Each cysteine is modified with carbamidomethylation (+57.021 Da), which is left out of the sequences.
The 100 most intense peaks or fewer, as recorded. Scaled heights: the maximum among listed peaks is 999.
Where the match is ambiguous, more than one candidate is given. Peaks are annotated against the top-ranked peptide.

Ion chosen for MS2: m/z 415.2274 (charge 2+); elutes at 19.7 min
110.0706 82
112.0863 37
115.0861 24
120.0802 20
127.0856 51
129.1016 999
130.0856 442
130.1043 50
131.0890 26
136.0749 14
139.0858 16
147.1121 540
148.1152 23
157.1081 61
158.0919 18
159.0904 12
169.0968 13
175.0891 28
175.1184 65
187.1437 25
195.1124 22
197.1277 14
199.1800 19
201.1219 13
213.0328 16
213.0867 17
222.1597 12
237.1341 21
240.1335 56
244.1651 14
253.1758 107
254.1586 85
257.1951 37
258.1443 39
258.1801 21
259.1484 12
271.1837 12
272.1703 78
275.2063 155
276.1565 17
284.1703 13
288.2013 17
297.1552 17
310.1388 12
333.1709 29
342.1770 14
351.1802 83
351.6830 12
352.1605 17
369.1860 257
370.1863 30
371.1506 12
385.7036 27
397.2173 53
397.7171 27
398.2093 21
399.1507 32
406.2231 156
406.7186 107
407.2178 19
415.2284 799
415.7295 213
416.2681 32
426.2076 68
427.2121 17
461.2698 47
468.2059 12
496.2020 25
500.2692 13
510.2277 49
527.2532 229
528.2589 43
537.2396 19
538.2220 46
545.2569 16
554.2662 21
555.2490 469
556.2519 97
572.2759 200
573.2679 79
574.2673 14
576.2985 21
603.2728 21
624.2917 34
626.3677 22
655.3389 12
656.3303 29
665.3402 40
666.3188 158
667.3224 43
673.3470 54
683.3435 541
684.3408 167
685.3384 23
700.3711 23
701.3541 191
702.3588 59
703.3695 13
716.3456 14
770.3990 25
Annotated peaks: y1+ +K (147.11), y2+ +K (275.21), y4+ +GE (461.27), y5+ +D (576.30), y6+ +P (673.35), b2+ +RP (254.16), b3+ +D (369.19), b4+ +G (426.21), b5+ +E (555.25), b6+ +K (683.34), b6++ (342.18), y1-H2O+ (129.10), y1-NH3+ (130.09), y2-H2O+ (257.20), y2-NH3+ (258.18), y6-H2O+ (655.34), b2-NH3+ (237.13), b3-NH3+ (352.16), b5-H2O+ (537.24), b5-NH3+ (538.22), b6-NH3+ (666.32), b6-H2O++ (333.17), a4+ (398.21), a5+ (527.25), precursor-H2O++ (406.22), precursor-NH3++ (406.72), precursor++ (415.23), internal PD (213.09), internal EK-H2O (240.13), internal EK (258.14), internal PDGE (399.15), immonium R-NH3 (112.09), y1-H2O+ iso1 (130.10), y1-NH3+ iso1 (131.09), y1+ iso1 (148.12), internal EK iso1 (259.15), b3+ iso1 (370.19), precursor-NH3++ iso1 (407.22), precursor++ iso1 (415.73), b4+ iso1 (427.21), a5+ iso1 (528.26), b5+ iso1 (556.25), b6-NH3+ iso1 (667.32), b6+ iso1 (684.34), b6+ iso2 (685.34)
Proposed peptide: RPDGEKK
Est. probability: 99%
Modifications: none
Elemental formula: C34H60N12O12
Error: -6.2 ppm
Backbone bonds with an ion: 6 of 6
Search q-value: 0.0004
Source protein: Large ribosomal subunit protein uL23 (RPL23A, P62750)

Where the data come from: The analysed material came from Homo sapiens. Experimental condition: strain: A549; material: cell lysate immunoprecipitate; genotype: FGFR3 overexpression; extract: anti-FLAG immunoprecipitation. Digested with trypsin. The mass spectrometer used was Orbitrap Exploris 480, with HCD as the fragmentation method.